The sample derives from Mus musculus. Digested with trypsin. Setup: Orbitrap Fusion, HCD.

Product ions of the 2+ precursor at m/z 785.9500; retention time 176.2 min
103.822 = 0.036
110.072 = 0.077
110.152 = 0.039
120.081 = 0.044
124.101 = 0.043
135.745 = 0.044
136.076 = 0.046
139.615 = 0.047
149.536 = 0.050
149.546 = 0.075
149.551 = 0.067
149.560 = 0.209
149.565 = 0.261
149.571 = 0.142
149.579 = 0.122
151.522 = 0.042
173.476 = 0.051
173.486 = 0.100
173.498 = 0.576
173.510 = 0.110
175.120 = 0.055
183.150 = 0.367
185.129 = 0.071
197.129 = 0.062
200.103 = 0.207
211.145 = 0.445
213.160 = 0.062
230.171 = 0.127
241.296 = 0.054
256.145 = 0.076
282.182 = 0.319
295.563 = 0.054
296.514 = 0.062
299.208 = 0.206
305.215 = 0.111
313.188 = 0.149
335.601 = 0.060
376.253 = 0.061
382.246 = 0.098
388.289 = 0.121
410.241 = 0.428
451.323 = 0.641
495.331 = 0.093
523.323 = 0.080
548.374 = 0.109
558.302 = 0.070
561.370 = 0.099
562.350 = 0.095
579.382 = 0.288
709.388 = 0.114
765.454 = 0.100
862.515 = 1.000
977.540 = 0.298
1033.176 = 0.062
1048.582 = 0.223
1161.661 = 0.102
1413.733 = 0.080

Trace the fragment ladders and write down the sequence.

The precursor's neutral mass is 1569.885 Da, given m/z 785.9500 and charge 2+.

y ladder, read from the C-terminal end, beginning with water plus a proton (19.018):
y1 451.323: +432.305 = K(+304.21)
y2 579.382: +128.059 = Q
y3 765.454: +186.072 = W
y4 862.515: +97.061 = P
y5 977.540: +115.025 = D
y6 1048.582: +71.042 = A
y7 1161.661: +113.079 = L/I
MH+ exceeds the last y ion by 409.23, corresponding to an unresolved gap

Reading the b ions from the N-terminus, with a proton (1.007) as the start:
b2 211.145: +210.138 = perhaps L/I + P (order unknown)
b3 282.182: +71.037 = A
b4 410.241: +128.059 = Q
b5 523.323: +113.082 = L/I
b ion 709.388: +186.065 = perhaps W, or A + D, or E + G (order unknown)

Putting the steps together: [gap 210.138]AQLADPWQK[+304.2071]. This is not a full sequence. Any L could be I.

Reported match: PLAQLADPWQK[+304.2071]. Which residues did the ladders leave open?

PL weighs 210.137, for the gap of 210.138.
Calculated mass 1569.884 Da; observed 1569.885 Da.

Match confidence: confident
Ions assigned:
183.150 a2
185.129 LA internal
200.103 AQ internal
211.145 b2
282.182 b3
305.215 tag ion
313.188 LAQ internal
382.246 a4
410.241 b4
451.323 y1
495.331 a5
523.323 b5
561.370 y2-H2O
562.350 y2-NH3
579.382 y2
709.388 b7
765.454 y3
862.515 y4
977.540 y5
1048.582 y6
1161.661 y7